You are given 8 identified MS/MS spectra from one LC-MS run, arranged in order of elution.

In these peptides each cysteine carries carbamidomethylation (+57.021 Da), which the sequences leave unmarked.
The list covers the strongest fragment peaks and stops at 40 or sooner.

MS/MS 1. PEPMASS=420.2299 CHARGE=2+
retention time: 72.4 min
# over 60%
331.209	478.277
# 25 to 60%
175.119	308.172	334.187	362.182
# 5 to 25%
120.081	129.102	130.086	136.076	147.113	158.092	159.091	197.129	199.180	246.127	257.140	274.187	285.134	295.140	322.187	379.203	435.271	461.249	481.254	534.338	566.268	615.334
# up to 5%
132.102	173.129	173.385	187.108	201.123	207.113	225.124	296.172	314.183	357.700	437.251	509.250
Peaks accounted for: [(120.081, "imm. F"), (158.092, "y1-NH3+"), (175.119, "y1+"), (197.129, "a2+"), (207.113, "b2-H2O+"), (225.124, "b2+"), (246.127, "b4-H2O++"), (257.140, "internal-HF-CO"), (274.187, "y2+"), (285.134, "internal-HF"), (308.172, "y5++"), (314.183, "y3-NH3+"), (331.209, "y3+"), (334.187, "a3+"), (362.182, "b3+"), (461.249, "y4-NH3+"), (478.277, "y4+"), (481.254, "a4+"), (509.250, "b4+"), (566.268, "b5+"), (615.334, "y5+")]
Best match: [Gln->pyro-Glu]-QLHFGVR (0.99)
Chemical formula: C39H58N12O9
Observed mass: 838.445 Da

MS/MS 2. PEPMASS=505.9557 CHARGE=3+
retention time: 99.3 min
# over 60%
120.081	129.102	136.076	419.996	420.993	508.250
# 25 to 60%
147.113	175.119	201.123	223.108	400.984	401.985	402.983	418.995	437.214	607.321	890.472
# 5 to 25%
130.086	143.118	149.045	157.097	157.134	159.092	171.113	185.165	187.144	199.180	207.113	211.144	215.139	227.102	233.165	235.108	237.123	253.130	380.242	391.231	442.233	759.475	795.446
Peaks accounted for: [(120.081, "imm. F"), (129.102, "a2+"), (157.097, "b2+"), (175.119, "y1+"), (437.214, "y3+"), (442.233, "internal-KEPS"), (508.250, "y4+"), (607.321, "y5+"), (890.472, "y8+")]
Best match: GVVLKEPSVVAFDR (0.90)
Chemical formula: C69H114N18O20
Observed mass: 1514.845 Da

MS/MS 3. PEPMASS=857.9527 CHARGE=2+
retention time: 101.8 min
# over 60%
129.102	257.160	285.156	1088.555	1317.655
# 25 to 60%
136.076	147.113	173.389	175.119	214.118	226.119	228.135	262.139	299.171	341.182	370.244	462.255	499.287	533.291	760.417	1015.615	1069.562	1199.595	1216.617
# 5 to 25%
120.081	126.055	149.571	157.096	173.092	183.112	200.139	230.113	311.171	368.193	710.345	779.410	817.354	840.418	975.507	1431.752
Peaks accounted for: [(129.102, "a2+"), (147.113, "y1+"), (157.096, "b2+"), (173.092, "internal-AT"), (200.139, "internal-NL-CO"), (214.118, "b3+"), (228.135, "internal-NL"), (230.113, "internal-TQ"), (257.160, "a4+"), (262.139, "y2+"), (285.156, "b4+"), (299.171, "internal-NLA"), (462.255, "y4+"), (499.287, "b6+"), (533.291, "y5+"), (760.417, "y7+"), (1088.555, "y10+"), (1199.595, "y11-NH3+"), (1216.617, "y11+"), (1317.655, "y12+")]
Best match: GVGAITQNDVNLATVDK (0.99)
Chemical formula: C72H123N21O27
Observed mass: 1713.891 Da

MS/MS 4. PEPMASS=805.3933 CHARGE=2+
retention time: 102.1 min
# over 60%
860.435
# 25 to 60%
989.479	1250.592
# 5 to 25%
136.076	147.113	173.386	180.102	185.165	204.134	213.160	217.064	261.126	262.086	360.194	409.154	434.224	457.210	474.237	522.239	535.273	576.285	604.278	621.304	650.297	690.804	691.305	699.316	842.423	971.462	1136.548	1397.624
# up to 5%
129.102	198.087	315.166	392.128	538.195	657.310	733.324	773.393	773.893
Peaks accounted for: [(129.102, "y1-H2O+"), (147.113, "y1+"), (185.165, "a2+"), (204.134, "y2+"), (213.160, "b2+"), (261.126, "internal-LM[Oxidation]"), (262.086, "internal-M[Oxidation]N"), (315.166, "y3-H2O+"), (360.194, "b3+"), (409.154, "internal-M[Oxidation]NF"), (434.224, "y4+"), (457.210, "b4-NH3+"), (474.237, "b4+"), (522.239, "internal-LM[Oxidation]NF"), (535.273, "y5+"), (538.195, "internal-M[Oxidation]NFE"), (604.278, "b5-NH3+"), (621.304, "b5+"), (650.297, "y6+"), (657.310, "internal-PLDTTE"), (690.804, "y12-NH3++"), (691.305, "y12-NH3++ M+1"), (699.316, "y12++"), (733.324, "b6-NH3+"), (773.393, "precursor-CH4SO++"), (773.893, "precursor-CH4SO++ M+1"), (842.423, "y8-H2O+"), (860.435, "y8+"), (971.462, "y9-H2O+"), (989.479, "y9+"), (1136.548, "y10+"), (1250.592, "y11+"), (1397.624, "y12+")]
Best match: VLM[Oxidation]NFEPLDTTEGK (0.99)
Chemical formula: C70H112N16O25S
Observed mass: 1608.772 Da

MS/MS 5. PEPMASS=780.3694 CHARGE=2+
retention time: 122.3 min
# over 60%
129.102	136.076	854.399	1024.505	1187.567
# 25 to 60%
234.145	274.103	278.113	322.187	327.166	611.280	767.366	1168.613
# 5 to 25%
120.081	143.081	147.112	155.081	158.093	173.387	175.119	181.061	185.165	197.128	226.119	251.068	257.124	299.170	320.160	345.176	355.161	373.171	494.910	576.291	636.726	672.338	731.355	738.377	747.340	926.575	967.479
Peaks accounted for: [(120.081, "imm. F"), (136.076, "imm. Y"), (158.093, "y1-NH3+"), (175.119, "y1+"), (274.103, "b3+"), (320.160, "internal-GVY"), (322.187, "y2+"), (345.176, "a4+"), (355.161, "b4-H2O+"), (373.171, "b4+"), (611.280, "y5+"), (672.338, "y13++"), (767.366, "y7+"), (854.399, "y8+"), (967.479, "y9+"), (1024.505, "y10+"), (1187.567, "y11+")]
Best match: ESGVYGLSGVSSDFR (0.99)
Chemical formula: C67H102N18O25
Observed mass: 1558.724 Da

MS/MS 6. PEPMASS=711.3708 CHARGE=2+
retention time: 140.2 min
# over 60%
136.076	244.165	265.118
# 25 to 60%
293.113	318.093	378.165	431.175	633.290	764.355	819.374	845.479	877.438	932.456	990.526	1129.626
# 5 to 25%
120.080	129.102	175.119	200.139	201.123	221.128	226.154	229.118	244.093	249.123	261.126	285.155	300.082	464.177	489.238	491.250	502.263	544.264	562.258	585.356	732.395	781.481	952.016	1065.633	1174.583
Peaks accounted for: [(129.102, "y1-H2O+"), (136.076, "imm. Y"), (201.123, "internal-LD-CO"), (226.154, "y2-H2O+"), (229.118, "internal-LD"), (244.093, "internal-EN"), (244.165, "y2+"), (261.126, "internal-LM[Oxidation]"), (265.118, "a2+"), (285.155, "internal-NGI"), (293.113, "b2+"), (464.177, "b4+"), (489.238, "internal-LM[Oxidation]LD"), (585.356, "y5+"), (732.395, "y6+"), (781.481, "y7-CH4SO+"), (819.374, "b7-H2O+"), (845.479, "y7+"), (932.456, "b8-H2O+"), (1065.633, "y10-CH4SO+"), (1129.626, "y10+")]
Best match: YENGILM[Oxidation]LDIPK (0.99)
Chemical formula: C64H104N14O20S
Observed mass: 1420.727 Da

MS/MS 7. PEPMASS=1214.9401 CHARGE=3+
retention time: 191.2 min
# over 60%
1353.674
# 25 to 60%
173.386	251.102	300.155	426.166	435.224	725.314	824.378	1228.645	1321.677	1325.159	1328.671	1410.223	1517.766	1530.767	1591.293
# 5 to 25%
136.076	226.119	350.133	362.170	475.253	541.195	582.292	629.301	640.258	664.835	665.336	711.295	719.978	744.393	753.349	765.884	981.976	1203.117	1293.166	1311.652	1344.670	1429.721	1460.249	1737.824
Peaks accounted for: [(136.076, "imm. Y"), (300.155, "b3+"), (350.133, "internal-ADY"), (362.170, "internal-FDV"), (426.166, "internal-DYF"), (475.253, "internal-FDVI"), (541.195, "internal-DYFD"), (664.835, "y12++"), (665.336, "y12++ M+1"), (725.314, "b6+"), (765.884, "y14++"), (824.378, "b7+"), (981.976, "y18++"), (1293.166, "y26-CH4SO++"), (1311.652, "y12-NH3+"), (1321.677, "y27-CH4SO++"), (1325.159, "y26++"), (1328.671, "y12+"), (1344.670, "y27-H2O++"), (1353.674, "y27++"), (1410.223, "y28++"), (1429.721, "y13+"), (1530.767, "y14+")]
Best match: LADYFDVIGGTSTGGLLTAM[Oxidation]ITTPNENNRPFAAAK (0.90)
Chemical formula: C160H252N42O53S
Observed mass: 3641.798 Da

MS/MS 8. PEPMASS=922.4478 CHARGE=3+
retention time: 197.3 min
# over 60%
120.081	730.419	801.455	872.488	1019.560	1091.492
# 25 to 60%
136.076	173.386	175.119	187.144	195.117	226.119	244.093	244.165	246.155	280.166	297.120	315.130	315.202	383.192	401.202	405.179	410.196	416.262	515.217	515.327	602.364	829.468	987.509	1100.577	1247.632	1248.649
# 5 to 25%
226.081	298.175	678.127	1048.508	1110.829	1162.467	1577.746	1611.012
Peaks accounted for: [(120.081, "imm. F"), (175.119, "y1+"), (226.081, "internal-NE-H2O"), (244.093, "internal-NE"), (246.155, "y2+"), (297.120, "internal-EAN-H2O"), (315.130, "internal-EAN"), (383.192, "b4-H2O+"), (401.202, "b4+"), (416.262, "y4+"), (515.327, "y5+"), (602.364, "y6+"), (730.419, "y7+"), (801.455, "y8+"), (872.488, "y9+"), (1019.560, "y10+")]
Best match: ADLTIDDM[Oxidation]DLIEANEAFAAQSVAVAR (0.90)
Chemical formula: C117H189N31O44S
Observed mass: 2764.322 Da

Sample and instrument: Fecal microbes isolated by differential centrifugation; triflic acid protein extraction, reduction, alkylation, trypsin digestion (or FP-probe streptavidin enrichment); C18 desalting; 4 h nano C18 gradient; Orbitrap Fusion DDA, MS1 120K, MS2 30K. Experimental condition: organism: human gut microbiota; material: fecal microbes (stool). The proteins underwent trypsin digestion. Peptides were fragmented with HCD and the spectra were recorded on Orbitrap Fusion.